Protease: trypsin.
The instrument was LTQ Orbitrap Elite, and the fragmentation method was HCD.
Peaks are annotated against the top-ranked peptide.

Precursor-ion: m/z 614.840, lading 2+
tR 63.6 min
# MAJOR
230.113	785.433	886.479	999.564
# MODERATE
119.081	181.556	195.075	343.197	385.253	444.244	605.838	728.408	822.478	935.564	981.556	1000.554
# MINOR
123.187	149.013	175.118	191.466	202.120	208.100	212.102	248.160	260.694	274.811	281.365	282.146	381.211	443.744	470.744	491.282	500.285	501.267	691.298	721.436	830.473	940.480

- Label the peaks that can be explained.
  - b2, 230.113
- y8, 886.479
- y9, 999.564
- y7, 785.433
- y6, 728.408
- b3, 343.197
- y3, 385.253
- precursor-H2O^2, 605.838
- b4, 444.244
- y8-CH4SO, 822.478
- y9-CH4SO, 935.564
- y9-H2O, 981.556
- y9-H2O^2, 491.282
- y9^2, 500.285
- y7-CH4SO, 721.436
- b5, 501.267
- y8^2, 443.744
- b2-H2O, 212.102
- a2, 202.120
- y1, 175.118

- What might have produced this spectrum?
  TQLTGPVM[Oxidation]PIR
Reliability: probable
Runners-up: TQLTGP[Oxidation]VMPIR, unlikely

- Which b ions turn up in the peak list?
  b2, b3, b4 and b5.